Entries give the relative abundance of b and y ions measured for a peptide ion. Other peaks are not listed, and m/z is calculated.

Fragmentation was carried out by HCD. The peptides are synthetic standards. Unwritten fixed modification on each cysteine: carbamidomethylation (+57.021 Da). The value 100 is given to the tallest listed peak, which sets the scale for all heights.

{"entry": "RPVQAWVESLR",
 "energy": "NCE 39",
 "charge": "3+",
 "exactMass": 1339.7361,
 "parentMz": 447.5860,
 "data": [[175.119, 55, "y(1)"], [241.148, 4, "b(4)^2"], [254.161, 24, "b(2)"], [288.203, 10, "y(2)"], [353.230, 42, "b(3)"], [369.706, 2, "b(6)^2"], [375.235, 46, "y(3)"], [481.288, 52, "b(4)"], [504.278, 100, "y(4)"], [552.325, 78, "b(5)"], [603.346, 80, "y(5)"], [738.405, 26, "b(6)"], [789.425, 15, "y(6)"], [860.462, 6, "y(7)"]]}

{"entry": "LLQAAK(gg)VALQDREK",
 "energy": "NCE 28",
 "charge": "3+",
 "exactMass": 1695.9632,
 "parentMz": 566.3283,
 "data": [[147.113, 7, "y(1)"], [227.175, 17, "b(2)"], [338.175, 1, "y(5)^2"], [355.234, 5, "b(3)"], [394.717, 3, "y(6)^2"], [430.235, 2, "y(7)^2"], [432.257, 5, "y(3)"], [547.283, 5, "y(4)"], [600.838, 5, "y(9)^2"], [636.357, 17, "y(10)^2"], [671.875, 56, "y(11)^2"], [675.342, 7, "y(5)"], [735.905, 100, "y(12)^2"], [788.426, 6, "y(6)"], [792.447, 28, "y(13)^2"], [859.463, 11, "y(7)"], [958.532, 6, "y(8)"], [1200.670, 1, "y(9)"]]}

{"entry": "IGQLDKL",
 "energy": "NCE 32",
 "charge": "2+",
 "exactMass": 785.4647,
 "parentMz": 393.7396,
 "data": [[132.102, 14, "y(1)"], [171.113, 20, "b(2)"], [260.197, 62, "y(2)"], [299.171, 33, "b(3)"], [375.224, 48, "y(3)"], [412.255, 2, "b(4)"], [488.308, 32, "y(4)"], [616.366, 6, "y(5)"], [655.377, 13, "b(6)"], [673.388, 100, "y(6)"]]}

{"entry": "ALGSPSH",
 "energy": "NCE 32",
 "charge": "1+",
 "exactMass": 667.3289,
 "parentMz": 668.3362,
 "data": [[156.077, 43, "y(1)"], [185.128, 6, "b(2)"], [243.109, 11, "y(2)"], [329.182, 13, "b(4)"], [340.162, 100, "y(3)"], [427.194, 12, "y(4)"], [484.215, 18, "y(5)"]]}